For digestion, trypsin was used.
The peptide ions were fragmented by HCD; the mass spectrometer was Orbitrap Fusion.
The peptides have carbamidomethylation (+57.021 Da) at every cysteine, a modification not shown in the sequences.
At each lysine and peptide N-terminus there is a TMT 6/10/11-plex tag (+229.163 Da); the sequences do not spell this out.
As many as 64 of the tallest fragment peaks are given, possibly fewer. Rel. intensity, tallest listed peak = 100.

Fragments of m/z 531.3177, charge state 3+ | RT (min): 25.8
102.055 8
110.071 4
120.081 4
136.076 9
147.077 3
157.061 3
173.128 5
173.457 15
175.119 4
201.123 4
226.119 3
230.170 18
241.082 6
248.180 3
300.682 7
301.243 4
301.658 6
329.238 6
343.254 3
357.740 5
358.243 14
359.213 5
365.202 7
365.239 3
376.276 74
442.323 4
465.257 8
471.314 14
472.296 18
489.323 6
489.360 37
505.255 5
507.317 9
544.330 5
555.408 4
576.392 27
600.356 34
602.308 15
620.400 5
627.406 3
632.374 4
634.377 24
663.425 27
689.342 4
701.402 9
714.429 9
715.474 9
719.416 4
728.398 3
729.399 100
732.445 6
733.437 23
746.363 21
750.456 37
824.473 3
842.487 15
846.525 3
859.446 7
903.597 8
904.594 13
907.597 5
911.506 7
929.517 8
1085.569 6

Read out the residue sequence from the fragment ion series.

The precursor m/z of 531.3177 at charge 3+ translates to a neutral mass of 1590.931 Da.

y-ion ladder, read starting at the C-terminus, from H2O plus a proton (19.018):
y1 376.276: +357.258 = K(+229.16)
y2 489.360: +113.084 = L/I
y3 576.392: +87.032 = S
y4 663.425: +87.033 = S
y5 750.456: +87.031 = S
Gap between the last y ion and the whole peptide (MH+): 841.48 = unidentified residues

Stepping through the b ions from the N-terminus, beginning from a proton (1.007):
b1 359.213: +358.206 = E with the terminal +229.16
b2 472.296: +113.083 = L/I
b3 600.356: +128.060 = Q
b4 729.399: +129.043 = E
b5 842.487: +113.088 = L/I
b6 929.517: +87.030 = S

Record: peptide ELQELSSSIK, matched; mass 1590.923 Da, calculated. Telling L from I takes more than these masses.

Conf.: almost certain, 99%
Identified fragments:
| m/z | ion |
|---|---|
| 102.06 | immonium E |
| 173.13 | internal LS-CO |
| 201.12 | internal LS |
| 230.17 | tag ion |
| 359.21 | b1 |
| 376.28 | y1 |
| 472.30 | b2 |
| 489.36 | y2 |
| 576.39 | y3 |
| 600.36 | b3 |
| 663.43 | y4 |
| 701.40 | a4 |
| 729.40 | b4 |
| 732.45 | y5-H2O |
| 733.44 | y5-NH3 |
| 750.46 | y5 |
| 824.47 | b5-H2O |
| 842.49 | b5 |
| 911.51 | b6-H2O |
| 929.52 | b6 |
| 1085.57 | b8-H2O |